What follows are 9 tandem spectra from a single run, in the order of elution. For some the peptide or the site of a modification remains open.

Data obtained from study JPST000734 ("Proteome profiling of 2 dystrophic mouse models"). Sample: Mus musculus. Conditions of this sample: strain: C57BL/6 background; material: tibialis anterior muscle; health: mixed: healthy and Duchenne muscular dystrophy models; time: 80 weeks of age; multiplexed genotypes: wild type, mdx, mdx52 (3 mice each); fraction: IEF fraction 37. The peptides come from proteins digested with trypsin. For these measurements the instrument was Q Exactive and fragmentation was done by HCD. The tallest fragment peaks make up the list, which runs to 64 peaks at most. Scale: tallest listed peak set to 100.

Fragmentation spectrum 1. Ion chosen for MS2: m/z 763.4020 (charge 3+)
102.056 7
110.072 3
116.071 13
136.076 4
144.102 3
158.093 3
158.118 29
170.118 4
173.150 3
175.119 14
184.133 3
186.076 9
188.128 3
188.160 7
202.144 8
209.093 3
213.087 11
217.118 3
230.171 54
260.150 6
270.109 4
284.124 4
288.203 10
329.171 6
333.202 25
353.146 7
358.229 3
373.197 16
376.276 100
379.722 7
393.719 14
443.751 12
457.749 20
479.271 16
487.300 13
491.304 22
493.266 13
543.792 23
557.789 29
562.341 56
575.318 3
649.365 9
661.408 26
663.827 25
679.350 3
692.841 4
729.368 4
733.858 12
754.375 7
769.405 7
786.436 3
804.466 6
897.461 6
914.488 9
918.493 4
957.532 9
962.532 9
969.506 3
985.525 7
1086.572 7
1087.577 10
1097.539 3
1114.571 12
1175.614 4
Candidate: (+229.16)-QRE(+14.02)EQAEPDGTE(+14.02)VADK(+229.16) (0.45) / (+229.16)-QREE(+14.02)QAEPDGTE(+14.02)VADK(+229.16) (0.45)
The site of the modification is ambiguous.
Neutral mass: 2287.184 Da
Fragment assignments for the first candidate:
102.056 7 imm. E
110.072 3 unknown
116.071 13 unknown
136.076 4 unknown
144.102 3 unknown
158.093 3 unknown
158.118 29 unknown
170.118 4 unknown
173.150 3 unknown
175.119 14 unknown
184.133 3 unknown
186.076 9 unknown
188.128 3 unknown
188.160 7 unknown
202.144 8 unknown
209.093 3 unknown
213.087 11 internal-PD
217.118 3 unknown
230.171 54 cleaved tag
260.150 6 unknown
270.109 4 internal-PDG
284.124 4 unknown
288.203 10 unknown
329.171 6 unknown
333.202 25 unknown
353.146 7 unknown
358.229 3 b1
373.197 16 unknown
376.276 100 y1
379.722 7 unknown
393.719 14 b4 2+
443.751 12 unknown
457.749 20 b5 2+
479.271 16 unknown
487.300 13 unknown
491.304 22 y2
493.266 13 b6 2+
543.792 23 unknown
557.789 29 b7 2+
562.341 56 y3
575.318 3 unknown
649.365 9 unknown
661.408 26 y4
663.827 25 b9 2+
679.350 3 unknown
692.841 4 unknown
729.368 4 unknown
733.858 12 b11-H2O 2+
754.375 7 unknown
769.405 7 b4-NH3
786.436 3 b4
804.466 6 y5
897.461 6 b5-NH3
914.488 9 b5
918.493 4 unknown
957.532 9 a6
962.532 9 y7
969.506 3 unknown
985.525 7 b6
1086.572 7 a7
1087.577 10 unknown
1097.539 3 b7-NH3
1114.571 12 b7
1175.614 4 unknown

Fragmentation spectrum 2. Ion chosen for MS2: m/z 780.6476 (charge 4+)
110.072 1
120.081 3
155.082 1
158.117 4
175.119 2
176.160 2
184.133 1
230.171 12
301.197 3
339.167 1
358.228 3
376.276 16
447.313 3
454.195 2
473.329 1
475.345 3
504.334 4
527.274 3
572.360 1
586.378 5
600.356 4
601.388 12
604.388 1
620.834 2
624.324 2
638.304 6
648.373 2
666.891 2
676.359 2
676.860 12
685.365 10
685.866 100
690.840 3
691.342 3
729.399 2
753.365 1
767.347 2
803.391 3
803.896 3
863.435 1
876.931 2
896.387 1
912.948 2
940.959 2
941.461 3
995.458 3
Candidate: (+229.16)-GAP(+15.99)GDRGEAGPP(+15.99)GPAGFAGPP(+15.99)GADGQPGAK(+229.16) (0.30)
Neutral mass: 3118.561 Da
Fragment assignments:
110.072 1 unknown
120.081 3 imm. F
155.082 1 unknown
158.117 4 unknown
175.119 2 unknown
176.160 2 unknown
184.133 1 unknown
230.171 12 cleaved tag
301.197 3 y4 2+
339.167 1 internal-AGPP(+15.99)
358.228 3 b2
376.276 16 y1
447.313 3 y2
454.195 2 internal-PP(+15.99)GAD
473.329 1 unknown
475.345 3 unknown
504.334 4 y3
527.274 3 unknown
572.360 1 unknown
586.378 5 unknown
600.356 4 unknown
601.388 12 y4
604.388 1 unknown
620.834 2 unknown
624.324 2 unknown
638.304 6 unknown
648.373 2 unknown
666.891 2 unknown
676.359 2 unknown
676.860 12 unknown
685.365 10 unknown
685.866 100 unknown
690.840 3 b13 2+
691.342 3 y28 4+
729.399 2 unknown
753.365 1 unknown
767.347 2 unknown
803.391 3 b16 2+
803.896 3 b16 2+ iso1
863.435 1 unknown
876.931 2 b17 2+
896.387 1 unknown
912.948 2 unknown
940.959 2 b19 2+
941.461 3 b19 2+ iso1
995.458 3 unknown

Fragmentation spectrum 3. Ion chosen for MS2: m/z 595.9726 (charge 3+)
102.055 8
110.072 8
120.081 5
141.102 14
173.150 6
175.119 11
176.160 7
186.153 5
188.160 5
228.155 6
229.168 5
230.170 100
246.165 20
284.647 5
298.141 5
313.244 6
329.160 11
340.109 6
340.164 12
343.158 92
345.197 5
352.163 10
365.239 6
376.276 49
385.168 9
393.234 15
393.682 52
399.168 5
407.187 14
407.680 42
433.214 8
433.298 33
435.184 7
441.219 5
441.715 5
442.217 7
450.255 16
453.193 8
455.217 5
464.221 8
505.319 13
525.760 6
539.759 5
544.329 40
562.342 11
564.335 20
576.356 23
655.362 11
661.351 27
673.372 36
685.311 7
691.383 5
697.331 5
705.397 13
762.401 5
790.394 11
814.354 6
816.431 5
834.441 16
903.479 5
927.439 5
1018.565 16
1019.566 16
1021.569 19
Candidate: (+229.16)-YGPNELPAEEGK(+229.16) with an aluminium ion in place of three protons (+23.958 Da); the site is not settled (0.90)
Protein match: Sarcoplasmic/endoplasmic reticulum calcium ATPase 1 (Atp2a1, Q8R429); Location: 36-47; Neutral mass: 1784.896 Da
Fragment assignments:
102.055 8 imm. E
110.072 8 unknown
120.081 5 unknown
141.102 14 unknown
173.150 6 unknown
175.119 11 unknown
176.160 7 unknown
186.153 5 unknown
188.160 5 unknown
228.155 6 unknown
229.168 5 unknown
230.170 100 cleaved tag
246.165 20 unknown
284.647 5 unknown
298.141 5 internal-PAE
313.244 6 unknown
329.160 11 unknown
340.109 6 unknown
340.164 12 unknown
343.158 92 unknown
345.197 5 unknown
352.163 10 unknown
365.239 6 a1
376.276 49 y1
385.168 9 unknown
393.234 15 b1
393.682 52 unknown
399.168 5 unknown
407.187 14 unknown
407.680 42 unknown
433.214 8 unknown
433.298 33 y2
435.184 7 internal-E(+23.96)LPA
441.219 5 unknown
441.715 5 unknown
442.217 7 unknown
450.255 16 b2
453.193 8 unknown
455.217 5 unknown
464.221 8 unknown
505.319 13 unknown
525.760 6 unknown
539.759 5 unknown
544.329 40 y3-H2O
562.342 11 y3
564.335 20 unknown
576.356 23 unknown
655.362 11 unknown
661.351 27 b4
673.372 36 y4-H2O
685.311 7 unknown
691.383 5 y4
697.331 5 unknown
705.397 13 unknown
762.401 5 unknown
790.394 11 unknown
814.354 6 b5
816.431 5 unknown
834.441 16 unknown
903.479 5 unknown
927.439 5 b6
1018.565 16 unknown
1019.566 16 unknown
1021.569 19 unknown

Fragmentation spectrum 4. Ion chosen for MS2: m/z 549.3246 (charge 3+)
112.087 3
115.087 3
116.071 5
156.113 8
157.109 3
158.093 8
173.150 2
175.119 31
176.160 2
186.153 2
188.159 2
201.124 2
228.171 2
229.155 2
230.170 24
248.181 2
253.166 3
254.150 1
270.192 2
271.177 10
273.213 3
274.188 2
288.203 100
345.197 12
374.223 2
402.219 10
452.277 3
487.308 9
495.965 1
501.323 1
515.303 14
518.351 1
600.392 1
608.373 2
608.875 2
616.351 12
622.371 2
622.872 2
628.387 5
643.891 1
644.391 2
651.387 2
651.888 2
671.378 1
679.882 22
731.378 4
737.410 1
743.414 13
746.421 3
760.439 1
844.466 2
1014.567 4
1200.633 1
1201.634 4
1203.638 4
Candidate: (+229.16)-DGIIDK(+229.16)E(+14.02)DLR (0.85)
Error: +4.1 ppm; Neutral mass: 1644.952 Da
Fragment assignments:
112.087 3 imm. R-NH3
115.087 3 unknown
116.071 5 unknown
156.113 8 unknown
157.109 3 y1-H2O
158.093 8 y1-NH3
173.150 2 unknown
175.119 31 y1
176.160 2 unknown
186.153 2 unknown
188.159 2 unknown
201.124 2 unknown
228.171 2 unknown
229.155 2 unknown
230.170 24 cleaved tag
248.181 2 unknown
253.166 3 unknown
254.150 1 unknown
270.192 2 y2-H2O
271.177 10 y2-NH3
273.213 3 unknown
274.188 2 unknown
288.203 100 y2
345.197 12 b1
374.223 2 a2
402.219 10 b2
452.277 3 y5 2+
487.308 9 a3
495.965 1 unknown
501.323 1 internal-K(+229.16)E(+14.02)
515.303 14 b3
518.351 1 unknown
600.392 1 a4
608.373 2 unknown
608.875 2 unknown
616.351 12 internal-DK(+229.16)E(+14.02)
622.371 2 b7 2+
622.872 2 y8 2+
628.387 5 b4
643.891 1 unknown
644.391 2 unknown
651.387 2 y9 2+
651.888 2 y9 2+ iso1
671.378 1 unknown
679.882 22 b8 2+
731.378 4 internal-DK(+229.16)E(+14.02)D
737.410 1 unknown
743.414 13 b5
746.421 3 unknown
760.439 1 unknown
844.466 2 unknown
1014.567 4 unknown
1200.633 1 unknown
1201.634 4 unknown
1203.638 4 unknown

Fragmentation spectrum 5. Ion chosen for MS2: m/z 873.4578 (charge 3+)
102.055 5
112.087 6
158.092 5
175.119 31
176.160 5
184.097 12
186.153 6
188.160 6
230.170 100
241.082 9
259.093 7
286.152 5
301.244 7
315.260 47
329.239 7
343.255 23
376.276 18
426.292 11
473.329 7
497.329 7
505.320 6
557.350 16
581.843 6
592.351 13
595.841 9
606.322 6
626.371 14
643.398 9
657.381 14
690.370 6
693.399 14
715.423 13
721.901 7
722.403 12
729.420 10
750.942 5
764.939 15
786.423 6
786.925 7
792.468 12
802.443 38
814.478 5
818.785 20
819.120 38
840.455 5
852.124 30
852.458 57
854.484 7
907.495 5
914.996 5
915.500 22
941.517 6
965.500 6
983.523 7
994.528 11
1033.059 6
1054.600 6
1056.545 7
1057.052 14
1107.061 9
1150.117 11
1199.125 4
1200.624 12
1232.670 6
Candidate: (+229.16)-IM(+15.99)AEK(+100.02)EEEELLRPVTTTQR (0.40)
Neutral mass: 2617.352 Da
Fragment assignments:
102.055 5 imm. E
112.087 6 imm. R-NH3
158.092 5 y1-NH3
175.119 31 y1
176.160 5 unknown
184.097 12 unknown
186.153 6 unknown
188.160 6 unknown
230.170 100 cleaved tag
241.082 9 unknown
259.093 7 unknown
286.152 5 y2-NH3
301.244 7 unknown
315.260 47 a1
329.239 7 unknown
343.255 23 b1
376.276 18 unknown
426.292 11 b2-CH4SO
473.329 7 unknown
497.329 7 b3-CH4SO
505.320 6 unknown
557.350 16 unknown
581.843 6 unknown
592.351 13 unknown
595.841 9 unknown
606.322 6 y5
626.371 14 b4-CH4SO
643.398 9 unknown
657.381 14 y11 2+
690.370 6 b4
693.399 14 unknown
715.423 13 unknown
721.901 7 y12 2+
722.403 12 y12 2+ iso1
729.420 10 unknown
750.942 5 unknown
764.939 15 unknown
786.423 6 y13 2+
786.925 7 y13 2+ iso1
792.468 12 unknown
802.443 38 y7
814.478 5 unknown
818.785 20 unknown
819.120 38 unknown
840.455 5 unknown
852.124 30 parent-CH4SO 3+
852.458 57 parent-CH4SO 3+ iso1
854.484 7 b5-CH4SO
907.495 5 unknown
914.996 5 unknown
915.500 22 unknown
941.517 6 y8-NH3
965.500 6 unknown
983.523 7 b6-CH4SO
994.528 11 unknown
1033.059 6 unknown
1054.600 6 y9-NH3
1056.545 7 unknown
1057.052 14 unknown
1107.061 9 unknown
1150.117 11 unknown
1199.125 4 unknown
1200.624 12 unknown
1232.670 6 unknown

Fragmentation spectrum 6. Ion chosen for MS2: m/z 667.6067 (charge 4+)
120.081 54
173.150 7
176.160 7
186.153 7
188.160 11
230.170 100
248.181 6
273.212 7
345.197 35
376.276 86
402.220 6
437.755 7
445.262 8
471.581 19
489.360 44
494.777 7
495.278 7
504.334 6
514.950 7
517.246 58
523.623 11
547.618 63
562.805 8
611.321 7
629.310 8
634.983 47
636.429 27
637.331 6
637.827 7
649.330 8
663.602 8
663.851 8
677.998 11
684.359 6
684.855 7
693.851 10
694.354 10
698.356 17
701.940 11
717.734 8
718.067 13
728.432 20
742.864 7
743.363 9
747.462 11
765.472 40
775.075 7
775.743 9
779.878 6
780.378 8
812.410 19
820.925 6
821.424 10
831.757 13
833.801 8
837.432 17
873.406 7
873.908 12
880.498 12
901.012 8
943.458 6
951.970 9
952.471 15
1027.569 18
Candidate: (+229.16)-DGDK(+229.16)NNDGRID(-18.01)FDEFLK(+229.16) (0.65) / (+229.16)-DGDK(+229.16)NND(-18.01)GRIDFDEFLK(+229.16) (0.20)
The site of the modification is ambiguous.
Protein match: Troponin C, skeletal muscle (Tnnc2, P20801); Location: 138-154; Neutral mass: 2666.398 Da
Fragment assignments for the first candidate:
120.081 54 imm. F
173.150 7 unknown
176.160 7 unknown
186.153 7 unknown
188.160 11 unknown
230.170 100 cleaved tag
248.181 6 unknown
273.212 7 unknown
345.197 35 b1
376.276 86 y1
402.220 6 b2
437.755 7 b4 2+
445.262 8 unknown
471.581 19 unknown
489.360 44 y2
494.777 7 b5 2+
495.278 7 b5 2+ iso1
504.334 6 unknown
514.950 7 unknown
517.246 58 b3
523.623 11 unknown
547.618 63 b11 3+
562.805 8 unknown
611.321 7 unknown
629.310 8 b8-NH3 2+
634.983 47 b13 3+
636.429 27 y3
637.331 6 unknown
637.827 7 b8 2+
649.330 8 unknown
663.602 8 unknown
663.851 8 unknown
677.998 11 b14 3+
684.359 6 unknown
684.855 7 unknown
693.851 10 unknown
694.354 10 unknown
698.356 17 unknown
701.940 11 unknown
717.734 8 unknown
718.067 13 unknown
728.432 20 unknown
742.864 7 unknown
743.363 9 unknown
747.462 11 y4-H2O
765.472 40 y4
775.075 7 y16 3+
775.743 9 unknown
779.878 6 unknown
780.378 8 unknown
812.410 19 b11-NH3 2+
820.925 6 b11 2+
821.424 10 b11 2+ iso1
831.757 13 unknown
833.801 8 unknown
837.432 17 unknown
873.406 7 unknown
873.908 12 unknown
880.498 12 y5
901.012 8 unknown
943.458 6 b13-NH3 2+
951.970 9 b13 2+
952.471 15 b13 2+ iso1
1027.569 18 y6

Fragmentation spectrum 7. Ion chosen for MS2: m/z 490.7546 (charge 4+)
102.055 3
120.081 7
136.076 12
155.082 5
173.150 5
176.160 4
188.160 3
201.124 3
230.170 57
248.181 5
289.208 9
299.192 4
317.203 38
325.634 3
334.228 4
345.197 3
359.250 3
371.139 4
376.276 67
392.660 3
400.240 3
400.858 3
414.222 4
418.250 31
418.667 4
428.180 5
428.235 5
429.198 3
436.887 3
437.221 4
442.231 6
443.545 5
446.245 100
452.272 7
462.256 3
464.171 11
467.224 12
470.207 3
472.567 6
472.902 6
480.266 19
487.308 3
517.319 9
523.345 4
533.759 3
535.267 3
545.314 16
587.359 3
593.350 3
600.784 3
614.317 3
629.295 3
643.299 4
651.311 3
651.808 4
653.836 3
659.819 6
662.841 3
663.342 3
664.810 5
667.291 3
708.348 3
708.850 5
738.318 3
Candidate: (+229.16)-SEVPGIFC(+57.02)AGADLK(+229.16) with a calcium ion in place of two protons (+37.947 Da) (unlocalised) (0.40)
Neutral mass: 1958.989 Da
Fragment assignments:
102.055 3 imm. E
120.081 7 imm. F
136.076 12 unknown
155.082 5 internal-PG
173.150 5 unknown
176.160 4 unknown
188.160 3 unknown
201.124 3 unknown
230.170 57 cleaved tag
248.181 5 unknown
289.208 9 a1
299.192 4 unknown
317.203 38 b1
325.634 3 unknown
334.228 4 unknown
345.197 3 unknown
359.250 3 y1-NH3
371.139 4 unknown
376.276 67 y1
392.660 3 unknown
400.240 3 unknown
400.858 3 unknown
414.222 4 unknown
418.250 31 a2
418.667 4 unknown
428.180 5 unknown
428.235 5 b2-H2O
429.198 3 unknown
436.887 3 unknown
437.221 4 unknown
442.231 6 unknown
443.545 5 unknown
446.245 100 b2
452.272 7 unknown
462.256 3 unknown
464.171 11 unknown
467.224 12 unknown
470.207 3 unknown
472.567 6 unknown
472.902 6 unknown
480.266 19 unknown
487.308 3 unknown
517.319 9 a3
523.345 4 unknown
533.759 3 unknown
535.267 3 unknown
545.314 16 b3
587.359 3 unknown
593.350 3 unknown
600.784 3 unknown
614.317 3 unknown
629.295 3 unknown
643.299 4 unknown
651.311 3 y10-NH3 2+
651.808 4 y10-NH3 2+ iso1
653.836 3 unknown
659.819 6 y10 2+
662.841 3 unknown
663.342 3 unknown
664.810 5 unknown
667.291 3 unknown
708.348 3 y11 2+
708.850 5 unknown
738.318 3 unknown

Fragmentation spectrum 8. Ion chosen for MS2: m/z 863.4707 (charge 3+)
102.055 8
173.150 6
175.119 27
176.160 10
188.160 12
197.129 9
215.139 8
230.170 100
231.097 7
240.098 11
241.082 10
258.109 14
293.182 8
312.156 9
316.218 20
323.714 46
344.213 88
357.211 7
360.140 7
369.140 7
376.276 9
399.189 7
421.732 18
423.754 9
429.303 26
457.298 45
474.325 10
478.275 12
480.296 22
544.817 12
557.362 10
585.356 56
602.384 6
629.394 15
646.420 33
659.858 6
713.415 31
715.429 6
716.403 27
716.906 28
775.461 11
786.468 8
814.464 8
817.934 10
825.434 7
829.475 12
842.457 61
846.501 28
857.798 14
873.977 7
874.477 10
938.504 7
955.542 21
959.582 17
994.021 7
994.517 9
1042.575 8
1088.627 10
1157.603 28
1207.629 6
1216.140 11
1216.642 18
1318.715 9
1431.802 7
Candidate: (+229.16)-NLQQEISDLTEQ(+0.98)IAEGGK(+229.16)R (0.99)
Error: +1.7 ppm; Neutral mass: 2587.390 Da
Fragment assignments:
102.055 8 imm. E
173.150 6 unknown
175.119 27 y1
176.160 10 unknown
188.160 12 unknown
197.129 9 internal-LT-H2O
215.139 8 internal-LT
230.170 100 cleaved tag
231.097 7 internal-TE
240.098 11 internal-QE-H2O
241.082 10 unknown
258.109 14 internal-QE
293.182 8 unknown
312.156 9 unknown
316.218 20 a1
323.714 46 y4 2+
344.213 88 b1
357.211 7 unknown
360.140 7 internal-TEQ(+0.98)
369.140 7 unknown
376.276 9 unknown
399.189 7 unknown
421.732 18 unknown
423.754 9 y6 2+
429.303 26 a2
457.298 45 b2
474.325 10 unknown
478.275 12 unknown
480.296 22 y7 2+
544.817 12 y8 2+
557.362 10 a3
585.356 56 b3
602.384 6 unknown
629.394 15 y4-NH3
646.420 33 y4
659.858 6 y10 2+
713.415 31 b4
715.429 6 unknown
716.403 27 y11 2+
716.906 28 y11 2+ iso1
775.461 11 y5
786.468 8 unknown
814.464 8 a5
817.934 10 unknown
825.434 7 b5-NH3
829.475 12 y6-NH3
842.457 61 b5
846.501 28 y6
857.798 14 parent-NH3 3+
873.977 7 y14 2+
874.477 10 y14 2+ iso1
938.504 7 y15 2+
955.542 21 b6
959.582 17 y7
994.021 7 y16-NH3 2+
994.517 9 y16-NH3 2+ iso1
1042.575 8 b7
1088.627 10 y8
1157.603 28 b8
1207.629 6 unknown
1216.140 11 unknown
1216.642 18 unknown
1318.715 9 y10
1431.802 7 y11

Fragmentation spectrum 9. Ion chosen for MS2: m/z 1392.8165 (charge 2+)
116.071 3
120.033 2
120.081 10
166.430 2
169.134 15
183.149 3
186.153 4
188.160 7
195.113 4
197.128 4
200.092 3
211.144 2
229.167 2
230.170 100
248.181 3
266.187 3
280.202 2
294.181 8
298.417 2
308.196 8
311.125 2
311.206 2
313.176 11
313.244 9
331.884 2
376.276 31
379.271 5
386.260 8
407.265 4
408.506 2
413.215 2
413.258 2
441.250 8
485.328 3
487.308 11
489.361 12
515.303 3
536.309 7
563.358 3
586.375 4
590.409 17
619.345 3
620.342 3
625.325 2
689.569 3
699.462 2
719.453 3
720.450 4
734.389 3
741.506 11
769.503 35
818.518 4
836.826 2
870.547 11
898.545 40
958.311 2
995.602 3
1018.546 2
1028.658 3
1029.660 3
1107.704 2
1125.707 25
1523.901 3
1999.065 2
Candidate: (+229.16)-VIVK(+100.02)EPPVFSSFPPIVETLK(+229.16) (0.90)
Error: +1.9 ppm; Protein match: Titin (Ttn, A2ASS6); Location: 6399-6418; Neutral mass: 2783.618 Da
Fragment assignments:
116.071 3 unknown
120.033 2 unknown
120.081 10 imm. F
166.430 2 unknown
169.134 15 unknown
183.149 3 unknown
186.153 4 unknown
188.160 7 unknown
195.113 4 unknown
197.128 4 unknown
200.092 3 unknown
211.144 2 unknown
229.167 2 unknown
230.170 100 cleaved tag
248.181 3 unknown
266.187 3 unknown
280.202 2 unknown
294.181 8 internal-PPV
298.417 2 unknown
308.196 8 internal-PPI
311.125 2 unknown
311.206 2 unknown
313.176 11 unknown
313.244 9 unknown
331.884 2 unknown
376.276 31 y1
379.271 5 unknown
386.260 8 unknown
407.265 4 internal-PPIV
408.506 2 unknown
413.215 2 unknown
413.258 2 unknown
441.250 8 internal-PPVF
485.328 3 unknown
487.308 11 unknown
489.361 12 y2
515.303 3 unknown
536.309 7 internal-PPIVE
563.358 3 unknown
586.375 4 unknown
590.409 17 y3
619.345 3 unknown
620.342 3 unknown
625.325 2 unknown
689.569 3 unknown
699.462 2 unknown
719.453 3 y4
720.450 4 unknown
734.389 3 unknown
741.506 11 a4
769.503 35 b4
818.518 4 y5
836.826 2 unknown
870.547 11 a5
898.545 40 b5
958.311 2 unknown
995.602 3 b6
1018.546 2 unknown
1028.658 3 y7
1029.660 3 y7 iso1
1107.704 2 y8-H2O
1125.707 25 y8
1523.901 3 unknown
1999.065 2 unknown